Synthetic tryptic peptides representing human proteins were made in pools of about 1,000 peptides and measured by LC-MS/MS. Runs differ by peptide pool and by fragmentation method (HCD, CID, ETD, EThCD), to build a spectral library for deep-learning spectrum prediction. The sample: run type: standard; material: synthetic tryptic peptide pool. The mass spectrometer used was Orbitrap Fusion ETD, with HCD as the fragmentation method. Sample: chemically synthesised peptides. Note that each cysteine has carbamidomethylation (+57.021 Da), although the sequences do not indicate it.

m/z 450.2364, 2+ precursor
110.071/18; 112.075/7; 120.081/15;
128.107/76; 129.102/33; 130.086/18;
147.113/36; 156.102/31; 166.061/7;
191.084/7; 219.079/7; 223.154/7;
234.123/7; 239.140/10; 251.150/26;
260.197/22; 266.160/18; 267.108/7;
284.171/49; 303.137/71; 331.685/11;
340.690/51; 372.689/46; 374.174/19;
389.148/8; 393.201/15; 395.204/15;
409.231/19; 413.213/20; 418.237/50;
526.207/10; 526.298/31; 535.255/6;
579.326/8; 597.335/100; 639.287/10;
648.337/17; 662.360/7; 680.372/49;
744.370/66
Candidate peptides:
* [Acetyl]-LM[Oxidation]ALEHK (90%)
PTMs: acetylation on the N-terminus and oxidation on M2; Molecular formula: C39H66N10O12S; Monoisotopic mass: 898.4582 Da; Precursor error: +0.0 ppm; Matched intensity: 81%; Bond coverage: 6 of 6; Precursor neutral mass: 898.458 Da
Labelled peaks: 110.071: H immonium, 128.107: a1+, 129.102: y1-H2O+, 130.086: y1-NH3+, 147.113: y1+, 156.102: b1+, 191.084: M[Oxidation]A-CO internal, 219.079: M[Oxidation]A internal, 239.140: b2-CH4SO+, 266.160: y2-H2O+, 267.108: EH internal, 284.171: y2+, 303.137: b2+, 340.690: y6-CH4SO++, 372.689: y6++, 374.174: b3+, 395.204: y3-H2O+, 413.213: y3+, 418.237: precursor-CH4SO++, 526.298: y4+, 579.326: y5-H2O+, 597.335: y5+, 680.372: y6-CH4SO+, 744.370: y6+